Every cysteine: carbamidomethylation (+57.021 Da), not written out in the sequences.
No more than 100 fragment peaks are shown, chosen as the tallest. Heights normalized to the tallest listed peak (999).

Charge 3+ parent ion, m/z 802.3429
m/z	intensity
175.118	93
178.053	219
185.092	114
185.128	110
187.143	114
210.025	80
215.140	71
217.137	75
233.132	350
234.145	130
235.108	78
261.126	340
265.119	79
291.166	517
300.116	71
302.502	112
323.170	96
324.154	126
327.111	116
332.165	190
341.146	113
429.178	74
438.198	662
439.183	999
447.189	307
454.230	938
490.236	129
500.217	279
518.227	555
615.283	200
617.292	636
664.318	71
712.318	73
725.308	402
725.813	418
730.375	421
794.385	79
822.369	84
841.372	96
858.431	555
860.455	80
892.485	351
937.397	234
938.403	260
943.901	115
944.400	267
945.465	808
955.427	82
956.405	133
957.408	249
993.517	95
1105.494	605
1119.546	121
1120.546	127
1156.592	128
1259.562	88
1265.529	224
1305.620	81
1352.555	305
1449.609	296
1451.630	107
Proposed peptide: M(ox)LADAPPQ(deam)DPSCCSGALYYGSK
Confidence: high
Next best: none
Modified residues: oxidation on M1 and deamidation on Q8
Monoisotopic mass: 2404.0021 Da
Precursor error: +2.0 ppm
From protein: Inter-alpha-trypsin inhibitor heavy chain H2 (ITIH2, P19823)
Precursor neutral mass: 2404.007 Da
Stretches of unproven order: M1-L2, P7-Q8, G15-A16, S21-K22
Labelled peaks: 439.183 internal PPQ(deam)D; 454.230 y4; 945.465 y9; 617.292 y5; 1105.494 y10; 518.227 b5; 858.431 y8; 291.166 y3; 730.375 y6; 725.813 y13^2+ M+1; 725.308 y13^2+; 233.132 a2; 261.126 b2; 447.189 b4; 1352.555 y12; 1449.609 y13; 500.217 b5-18; 944.400 y17^2+; 938.403 b9-18; 1265.529 y11; 615.283 b6; 332.165 b3; 956.405 b9; 234.145 y2; 490.236 a5; 324.154 internal PPQ(deam); 185.092 internal PS; 185.128 internal LA; 841.372 b8; 429.178 b4-18; 300.116 internal DPS

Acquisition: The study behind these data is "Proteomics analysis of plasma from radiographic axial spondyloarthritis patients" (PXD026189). The sample was sourced from Homo sapiens. Recorded for this sample: material: depleted plasma; time: baseline; treatment: none (pre-treatment); clinical group: axial spondyloarthritis, responder. Digestion: trypsin. Instrument | Q Exactive HF.